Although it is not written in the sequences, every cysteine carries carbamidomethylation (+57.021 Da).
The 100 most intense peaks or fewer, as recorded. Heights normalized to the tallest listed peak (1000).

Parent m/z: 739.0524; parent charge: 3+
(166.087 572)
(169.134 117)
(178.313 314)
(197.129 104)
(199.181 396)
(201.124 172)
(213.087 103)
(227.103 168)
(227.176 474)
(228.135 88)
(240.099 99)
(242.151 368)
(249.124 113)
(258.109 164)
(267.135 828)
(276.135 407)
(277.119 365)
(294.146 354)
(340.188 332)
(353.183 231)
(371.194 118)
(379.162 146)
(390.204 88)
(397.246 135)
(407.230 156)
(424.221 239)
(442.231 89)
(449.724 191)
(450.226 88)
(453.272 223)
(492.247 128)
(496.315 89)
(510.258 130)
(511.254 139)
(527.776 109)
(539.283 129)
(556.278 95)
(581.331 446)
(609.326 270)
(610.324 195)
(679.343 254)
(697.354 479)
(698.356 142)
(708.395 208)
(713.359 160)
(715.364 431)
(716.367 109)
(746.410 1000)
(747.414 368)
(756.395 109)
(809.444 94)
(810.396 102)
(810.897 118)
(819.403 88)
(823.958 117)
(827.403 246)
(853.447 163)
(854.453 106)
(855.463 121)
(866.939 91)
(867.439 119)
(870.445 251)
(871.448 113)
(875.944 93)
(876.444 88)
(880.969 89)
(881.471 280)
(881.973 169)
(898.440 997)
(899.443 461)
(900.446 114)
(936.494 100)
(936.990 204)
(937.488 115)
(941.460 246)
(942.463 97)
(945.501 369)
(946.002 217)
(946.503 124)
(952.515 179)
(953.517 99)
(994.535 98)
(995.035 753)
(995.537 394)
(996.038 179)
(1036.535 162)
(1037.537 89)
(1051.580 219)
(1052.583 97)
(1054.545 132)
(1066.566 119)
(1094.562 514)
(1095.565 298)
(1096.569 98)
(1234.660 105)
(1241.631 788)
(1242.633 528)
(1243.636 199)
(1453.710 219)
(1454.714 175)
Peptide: VRDLNDNAPVFPDPSIVVTF
Estimated probability: 99%
Molecular formula: C101H155N25O31
Monoisotopic mass: 2214.1321 Da
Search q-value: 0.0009
Matched peaks: y1 (166.087), y2-18 (249.124), y2 (267.135), internal-PSIV (397.246), b8(2+) (449.724), b8(2+)+i (450.226), internal-PSIVV (496.315), internal-PDPSI (510.258), internal-PVFPD (556.278), internal-PDPSIV (609.326), internal-PDPSIV+i (610.324), b6 (713.359), b15-18(2+) (810.396), b15-17(2+) (810.897), b15(2+) (819.403), b7 (827.403), b16-18(2+) (866.939), b16-18(2+)+i (867.439), a8 (870.445), a8+i (871.448), b16(2+) (875.944), b16(2+)+i (876.444), b8 (898.440), b8+i (899.443), b8+2i (900.446), a10 (1066.566), b10 (1094.562), b10+i (1095.565), b10+2i (1096.569), b11 (1241.631), b11+i (1242.633), b11+2i (1243.636), b13 (1453.710), b13+i (1454.714)

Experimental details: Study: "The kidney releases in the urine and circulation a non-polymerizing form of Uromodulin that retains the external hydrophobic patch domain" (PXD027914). Species of origin: Homo sapiens. Sample conditions: method: Orbitrap Fusion Lumos, chymotrypsin digest, EThcD. Cleavage enzyme: chymotrypsin. Which fragmentation method? HCD.